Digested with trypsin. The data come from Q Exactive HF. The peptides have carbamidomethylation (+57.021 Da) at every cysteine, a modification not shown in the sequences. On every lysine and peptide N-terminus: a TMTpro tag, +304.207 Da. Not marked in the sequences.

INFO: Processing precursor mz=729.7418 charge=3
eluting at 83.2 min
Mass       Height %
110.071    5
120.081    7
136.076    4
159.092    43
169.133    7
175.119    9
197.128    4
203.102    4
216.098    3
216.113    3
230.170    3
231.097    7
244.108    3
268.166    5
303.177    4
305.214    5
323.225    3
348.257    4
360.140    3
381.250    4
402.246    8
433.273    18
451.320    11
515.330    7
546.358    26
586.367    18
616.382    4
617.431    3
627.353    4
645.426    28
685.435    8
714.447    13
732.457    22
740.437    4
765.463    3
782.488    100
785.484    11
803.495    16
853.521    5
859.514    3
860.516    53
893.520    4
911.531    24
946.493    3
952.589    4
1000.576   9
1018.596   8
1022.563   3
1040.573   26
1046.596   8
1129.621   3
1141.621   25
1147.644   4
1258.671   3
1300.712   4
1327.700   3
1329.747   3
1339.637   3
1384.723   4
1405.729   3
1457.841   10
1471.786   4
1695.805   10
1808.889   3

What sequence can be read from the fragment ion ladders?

The 3+ precursor at m/z 729.7418 corresponds to a neutral mass of 2186.204 Da.

Reading from the C-terminal end, the y series starts at water plus a proton (19.018):
y1 175.119: +156.101 = R
y2 303.177: +128.058 = Q
y3 402.246: +99.069 = V
y4 515.330: +113.084 = L/I
y5 586.367: +71.037 = A
y6 685.435: +99.068 = V
y7 782.488: +97.053 = P
y8 911.531: +129.043 = E
y9 1040.573: +129.042 = E
y10 1141.621: +101.048 = T
y11 1327.700: +186.079 = W
y12 1384.723: +57.023 = G
Remaining mass between the last y ion and MH+: 802.49 = an unread stretch

b ions, from the N-terminus, starting at a proton (1.007):
b1 433.273: +432.266 = Q with the terminal +304.21
b2 546.358: +113.085 = L/I
b3 645.426: +99.068 = V
b4 732.457: +87.031 = S
b5 803.495: +71.038 = A
b6 860.516: +57.021 = G
b7 1046.596: +186.080 = W
b8 1147.644: +101.048 = T
b10 1405.729: +258.085 = possibly E + E

QLVSAGWTEEPVALVQR is the matched peptide, and its calculated mass is 2186.202 Da. Note that the steps do not separate L from I.

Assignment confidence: 99%
Peak annotations:
* 159.092 = immonium W
* 169.133 = internal PV-CO
* 175.119 = y1
* 197.128 = internal PV
* 203.102 = internal TE-CO
* 216.098 = internal SAG
* 216.113 = internal GW-CO
* 231.097 = internal TE
* 244.108 = internal GW
* 268.166 = internal PVA
* 303.177 = y2
* 305.214 = whole tag
* 360.140 = internal TEE
* 381.250 = internal PVAL
* 402.246 = y3
* 433.273 = b1
* 515.330 = y4
* 546.358 = b2
* 586.367 = y5
* 617.431 = a3
* 645.426 = b3
* 685.435 = y6
* 714.447 = b4-H2O
* 732.457 = b4
* 765.463 = y7-NH3
* 782.488 = y7
* 785.484 = b5-H2O
* 803.495 = b5
* 860.516 = b6
* 893.520 = y8-H2O
* 911.531 = y8
* 1018.596 = a7
* 1022.563 = y9-H2O
* 1040.573 = y9
* 1046.596 = b7
* 1141.621 = y10
* 1147.644 = b8
* 1258.671 = b9-H2O
* 1327.700 = y11
* 1384.723 = y12
* 1405.729 = b10